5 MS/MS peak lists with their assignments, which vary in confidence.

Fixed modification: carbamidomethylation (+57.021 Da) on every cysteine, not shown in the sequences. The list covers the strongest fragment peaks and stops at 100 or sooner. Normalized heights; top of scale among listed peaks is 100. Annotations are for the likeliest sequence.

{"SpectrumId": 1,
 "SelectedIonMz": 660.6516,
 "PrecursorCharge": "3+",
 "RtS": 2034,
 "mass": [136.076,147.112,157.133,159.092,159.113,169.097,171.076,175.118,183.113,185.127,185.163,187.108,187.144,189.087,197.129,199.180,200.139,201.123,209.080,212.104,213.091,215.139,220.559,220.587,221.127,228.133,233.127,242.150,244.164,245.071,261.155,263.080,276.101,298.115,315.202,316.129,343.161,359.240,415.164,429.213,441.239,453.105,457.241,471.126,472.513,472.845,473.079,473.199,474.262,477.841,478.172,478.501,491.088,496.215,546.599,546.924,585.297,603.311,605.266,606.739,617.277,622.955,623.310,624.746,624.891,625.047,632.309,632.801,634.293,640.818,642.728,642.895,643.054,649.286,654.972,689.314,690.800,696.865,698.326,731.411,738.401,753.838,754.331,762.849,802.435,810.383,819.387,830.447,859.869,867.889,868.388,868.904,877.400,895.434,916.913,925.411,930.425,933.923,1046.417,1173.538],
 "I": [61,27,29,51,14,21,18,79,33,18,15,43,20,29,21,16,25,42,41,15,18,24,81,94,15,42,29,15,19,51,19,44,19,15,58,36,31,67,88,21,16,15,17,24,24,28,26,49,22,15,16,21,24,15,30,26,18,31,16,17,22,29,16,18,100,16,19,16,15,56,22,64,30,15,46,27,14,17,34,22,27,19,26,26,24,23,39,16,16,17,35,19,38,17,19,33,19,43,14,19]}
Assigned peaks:
y1+: 175.118
y3+: 359.240
y4+: 474.262
y5+: 603.311
y6+: 731.411
y7+: 802.435
y12++: 698.326
y13++: 762.849
y14++: 819.387
y14+++: 546.599
y16++: 933.923
y16+++: 622.955
b2+: 228.133
b3+: 343.161
b5+: 585.297
b12++: 689.314
b13++: 753.838
b15++: 867.889
y4-NH3+: 457.241
y13-NH3++: 754.331
y14-H2O++: 810.383
y15-NH3++: 868.388
y16-NH3++: 925.411
a2+: 200.139
parent-NH3+++: 654.972
internal ALQQ: 441.239
Proposed peptide: LNDLEDALQQAKEDLAR, carrying a potassium ion in place of a proton (+37.956 Da) at an undetermined site [0.90]

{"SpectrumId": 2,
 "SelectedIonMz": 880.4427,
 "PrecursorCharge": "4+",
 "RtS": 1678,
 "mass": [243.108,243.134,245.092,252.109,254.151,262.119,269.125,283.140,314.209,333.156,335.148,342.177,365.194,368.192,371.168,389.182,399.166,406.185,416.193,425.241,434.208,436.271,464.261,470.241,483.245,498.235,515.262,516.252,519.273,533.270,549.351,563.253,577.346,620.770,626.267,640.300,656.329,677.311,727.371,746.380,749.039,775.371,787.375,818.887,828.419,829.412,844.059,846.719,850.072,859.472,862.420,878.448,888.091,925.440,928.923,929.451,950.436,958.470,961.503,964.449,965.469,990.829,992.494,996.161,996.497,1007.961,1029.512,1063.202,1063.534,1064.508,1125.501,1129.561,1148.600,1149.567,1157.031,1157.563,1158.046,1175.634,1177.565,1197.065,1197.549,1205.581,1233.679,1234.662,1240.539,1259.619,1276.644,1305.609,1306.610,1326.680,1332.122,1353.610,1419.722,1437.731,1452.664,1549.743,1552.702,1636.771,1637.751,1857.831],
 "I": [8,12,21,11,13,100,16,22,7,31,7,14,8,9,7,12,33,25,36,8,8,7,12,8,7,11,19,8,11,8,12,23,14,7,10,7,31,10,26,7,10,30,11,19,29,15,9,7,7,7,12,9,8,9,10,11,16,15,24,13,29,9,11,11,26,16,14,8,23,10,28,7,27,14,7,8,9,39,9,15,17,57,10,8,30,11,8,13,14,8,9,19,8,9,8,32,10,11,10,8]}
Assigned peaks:
y2+: 335.148
y3+: 406.185
y4+: 519.273
y5+: 656.329
y6+: 727.371
y7+: 828.419
y8+: 965.469
y8++: 483.245
y9+: 1125.501
y9++: 563.253
y10+: 1240.539
y10++: 620.770
y11+: 1353.610
y11++: 677.311
y12+: 1452.664
y13+: 1549.743
y13++: 775.371
y14+: 1636.771
y14++: 818.887
y16++: 928.923
y17++: 964.449
y18++: 1007.961
y19++: 1064.508
y21++: 1157.031
y22++: 1205.581
y25+++: 925.440
y26+++: 958.470
y27+++: 996.161
b2+: 262.119
b3+: 333.156
b4+: 434.208
b5+: 533.270
y22-NH3++: 1197.065
b2-NH3+: 245.092
b4-H2O+: 416.193
b5-H2O+: 515.262
b5-NH3+: 516.252
internal NH: 252.109
internal PGQ: 283.140
internal TVI: 314.209
internal LNH: 365.194
internal PVLD: 425.241
internal VLNH: 464.261
y27+++ iso1: 996.497
Proposed peptide: FNATVIVLNHPGQISAGYSPVLDCHTAHIACR [0.99]

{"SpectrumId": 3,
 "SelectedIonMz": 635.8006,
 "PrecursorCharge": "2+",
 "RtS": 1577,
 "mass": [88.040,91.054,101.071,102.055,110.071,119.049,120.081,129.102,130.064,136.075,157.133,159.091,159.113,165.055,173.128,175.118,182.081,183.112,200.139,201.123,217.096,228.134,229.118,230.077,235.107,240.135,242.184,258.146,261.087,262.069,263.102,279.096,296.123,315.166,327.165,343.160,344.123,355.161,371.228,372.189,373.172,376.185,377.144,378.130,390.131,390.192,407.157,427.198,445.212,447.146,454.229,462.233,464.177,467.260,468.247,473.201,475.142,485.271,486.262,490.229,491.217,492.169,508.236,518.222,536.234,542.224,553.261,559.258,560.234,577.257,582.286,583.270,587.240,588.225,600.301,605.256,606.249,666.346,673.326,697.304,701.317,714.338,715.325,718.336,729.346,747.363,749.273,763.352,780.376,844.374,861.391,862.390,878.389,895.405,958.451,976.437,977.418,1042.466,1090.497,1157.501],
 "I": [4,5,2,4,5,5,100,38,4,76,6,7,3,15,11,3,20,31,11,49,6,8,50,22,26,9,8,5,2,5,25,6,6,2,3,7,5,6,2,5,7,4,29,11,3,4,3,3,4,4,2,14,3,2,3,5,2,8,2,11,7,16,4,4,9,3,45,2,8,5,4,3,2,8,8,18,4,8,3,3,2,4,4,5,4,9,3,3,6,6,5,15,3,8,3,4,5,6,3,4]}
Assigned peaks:
y1+: 182.081
y2+: 296.123
y4+: 553.261
y5+: 666.346
y6+: 780.376
y7+: 895.405
y8+: 1042.466
y9+: 1157.501
b2+: 229.118
b3+: 376.185
b4+: 491.217
b5+: 605.256
b6+: 718.336
y2-NH3+: 279.096
y3-H2O+: 407.157
y4-NH3+: 536.234
y6-NH3+: 763.352
y7-NH3+: 878.389
b4-H2O+: 473.201
b5-H2O+: 587.240
b5-NH3+: 588.225
b6-NH3+: 701.317
b8-NH3+: 958.451
a2+: 201.123
a5+: 577.257
internal NI-CO: 200.139
internal NI: 228.134
internal DN: 230.077
internal DF-CO: 235.107
internal KE-H2O: 240.135
internal IK: 242.184
internal KE: 258.146
internal DF: 263.102
internal DNI: 343.160
internal IKE: 371.228
internal KEN: 372.189
internal FDN: 377.144
internal DFD: 378.130
internal NIKE: 485.271
internal FDNI: 490.229
internal DFDN: 492.169
D immonium: 88.040
E immonium: 102.055
F immonium: 120.081
Y immonium: 136.075
Proposed peptide: IDFDNIKENY [0.99]

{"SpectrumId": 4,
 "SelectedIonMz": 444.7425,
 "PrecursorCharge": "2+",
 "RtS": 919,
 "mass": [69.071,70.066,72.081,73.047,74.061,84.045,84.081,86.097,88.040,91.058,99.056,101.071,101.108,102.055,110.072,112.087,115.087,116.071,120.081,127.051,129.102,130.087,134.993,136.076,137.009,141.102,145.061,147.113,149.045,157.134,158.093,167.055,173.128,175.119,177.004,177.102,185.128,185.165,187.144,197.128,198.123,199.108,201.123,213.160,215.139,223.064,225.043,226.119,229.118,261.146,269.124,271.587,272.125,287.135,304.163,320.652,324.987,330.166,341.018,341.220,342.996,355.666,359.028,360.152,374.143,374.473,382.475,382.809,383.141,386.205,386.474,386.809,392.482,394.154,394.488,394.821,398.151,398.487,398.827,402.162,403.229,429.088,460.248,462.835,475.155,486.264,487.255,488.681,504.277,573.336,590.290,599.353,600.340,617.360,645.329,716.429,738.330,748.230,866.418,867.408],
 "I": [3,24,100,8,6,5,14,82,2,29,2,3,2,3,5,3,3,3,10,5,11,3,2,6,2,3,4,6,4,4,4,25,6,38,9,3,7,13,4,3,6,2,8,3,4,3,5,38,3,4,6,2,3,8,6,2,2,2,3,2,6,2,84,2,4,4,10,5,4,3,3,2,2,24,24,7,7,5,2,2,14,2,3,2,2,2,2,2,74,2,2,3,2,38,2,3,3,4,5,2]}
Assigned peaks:
y1+: 175.119
y2+: 304.163
y3+: 403.229
y4+: 504.277
y5+: 617.360
y6+: 716.429
b3+: 272.125
y1-NH3+: 158.093
y2-NH3+: 287.135
y3-NH3+: 386.205
y4-H2O+: 486.264
y4-NH3+: 487.255
y5-H2O+: 599.353
y5-NH3+: 600.340
a2+: 145.061
internal TV-CO: 173.128
internal VI-CO: 185.165
internal IT-CO: 187.144
internal IT-H2O: 197.128
internal TV: 201.123
internal VI: 213.160
internal IT: 215.139
internal VE: 229.118
internal TVE: 330.166
V immonium: 72.081
T immonium: 74.061
E-H2O immonium: 84.045
L/I immonium: 86.097
E immonium: 102.055
R-NH3 immonium: 112.087
Proposed peptide: (fo)-GSVITVER [0.65]; else GS(fo)VITVER [0.10]; else something else [0.25]

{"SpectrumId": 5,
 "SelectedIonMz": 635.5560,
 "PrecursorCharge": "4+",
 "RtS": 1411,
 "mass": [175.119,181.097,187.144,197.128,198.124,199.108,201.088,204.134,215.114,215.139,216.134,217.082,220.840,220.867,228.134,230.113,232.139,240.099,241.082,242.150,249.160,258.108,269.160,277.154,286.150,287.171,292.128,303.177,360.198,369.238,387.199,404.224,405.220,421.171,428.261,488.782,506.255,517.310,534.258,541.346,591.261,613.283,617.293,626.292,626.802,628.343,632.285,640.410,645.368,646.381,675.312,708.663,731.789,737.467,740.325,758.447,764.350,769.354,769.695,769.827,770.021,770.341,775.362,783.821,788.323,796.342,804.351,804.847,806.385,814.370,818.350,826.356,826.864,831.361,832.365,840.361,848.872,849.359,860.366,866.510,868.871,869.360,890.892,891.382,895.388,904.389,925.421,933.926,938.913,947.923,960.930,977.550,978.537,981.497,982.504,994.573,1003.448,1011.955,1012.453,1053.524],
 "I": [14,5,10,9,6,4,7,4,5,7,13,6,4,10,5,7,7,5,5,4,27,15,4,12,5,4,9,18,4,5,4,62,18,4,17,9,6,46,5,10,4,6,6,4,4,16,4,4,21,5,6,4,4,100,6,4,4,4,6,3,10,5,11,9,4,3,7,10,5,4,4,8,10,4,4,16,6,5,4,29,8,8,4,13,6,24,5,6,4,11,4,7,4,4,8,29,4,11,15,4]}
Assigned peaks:
y1+: 175.119
y2+: 232.139
y3+: 303.177
y4+: 404.224
y5+: 517.310
y6+: 645.368
y7+: 758.447
y18+++: 708.663
y20+++: 775.362
b2+: 216.134
b3+: 287.171
b14++: 826.864
b15++: 891.382
b16++: 947.923
b16+++: 632.285
b17++: 1011.955
b20+++: 770.021
y2-NH3+: 215.114
y3-NH3+: 286.150
y4-NH3+: 387.199
y6-NH3+: 628.343
b2-H2O+: 198.124
b2-NH3+: 199.108
b3-H2O+: 269.160
b14-NH3++: 818.350
b16-H2O++: 938.913
b17-NH3++: 1003.448
internal TAG: 230.113
b17++ iso1: 1012.453
Proposed peptide: SKAEAESLYQSKYEELQITAGR + a calcium ion in place of two protons (+37.947 Da) (site open) [0.90]

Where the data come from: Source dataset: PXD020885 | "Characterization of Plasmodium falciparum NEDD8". Organism of origin: Saccharomyces cerevisiae. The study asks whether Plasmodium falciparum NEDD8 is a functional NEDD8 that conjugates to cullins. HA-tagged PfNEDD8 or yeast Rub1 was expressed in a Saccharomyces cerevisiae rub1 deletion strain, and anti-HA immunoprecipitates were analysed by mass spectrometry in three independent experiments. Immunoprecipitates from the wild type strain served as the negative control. Proteolysis: trypsin. Measured on Q Exactive HF (HCD).